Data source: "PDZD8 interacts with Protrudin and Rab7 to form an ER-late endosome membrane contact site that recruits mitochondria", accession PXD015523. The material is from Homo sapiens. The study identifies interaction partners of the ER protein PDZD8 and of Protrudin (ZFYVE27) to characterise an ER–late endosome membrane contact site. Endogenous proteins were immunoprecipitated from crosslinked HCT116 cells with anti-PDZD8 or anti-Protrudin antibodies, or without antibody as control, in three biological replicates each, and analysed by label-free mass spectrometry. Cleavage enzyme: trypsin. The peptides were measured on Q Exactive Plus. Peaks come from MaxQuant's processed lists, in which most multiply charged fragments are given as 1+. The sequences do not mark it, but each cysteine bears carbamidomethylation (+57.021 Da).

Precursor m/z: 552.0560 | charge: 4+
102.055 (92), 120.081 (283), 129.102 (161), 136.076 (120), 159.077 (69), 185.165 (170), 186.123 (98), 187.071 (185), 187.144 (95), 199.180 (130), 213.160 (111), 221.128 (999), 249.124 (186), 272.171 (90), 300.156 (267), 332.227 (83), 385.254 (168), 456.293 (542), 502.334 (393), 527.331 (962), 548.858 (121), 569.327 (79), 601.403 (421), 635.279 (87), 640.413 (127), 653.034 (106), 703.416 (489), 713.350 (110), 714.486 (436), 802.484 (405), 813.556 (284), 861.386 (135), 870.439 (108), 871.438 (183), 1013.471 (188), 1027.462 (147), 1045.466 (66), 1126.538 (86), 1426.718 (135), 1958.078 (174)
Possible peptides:
#1 TFYGLHQDFPSVVLVGLGKK (fairly confident)
Monoisotopic mass: 2204.1994 Da
Precursor mass error: -2.0 ppm
Explained intensity: 40%
Bond coverage: 7 of 19
Protein match: Cytosol aminopeptidase (LAP3, P28838)
Protein's organism: Homo sapiens
Precursor neutral mass: 2204.195 Da
Stretches of unproven order: T1-F2, Y3-F9, P10-V12, G16-L17, G18-K20
Ions assigned:
332.227,y3
502.334,y5
601.403,y6
714.486,y7
813.556,y8
548.858,y11(2+)
653.034,y18(3+)
249.124,b2
129.102,y1-18
221.128,a2
120.081,F immonium
136.076,Y immonium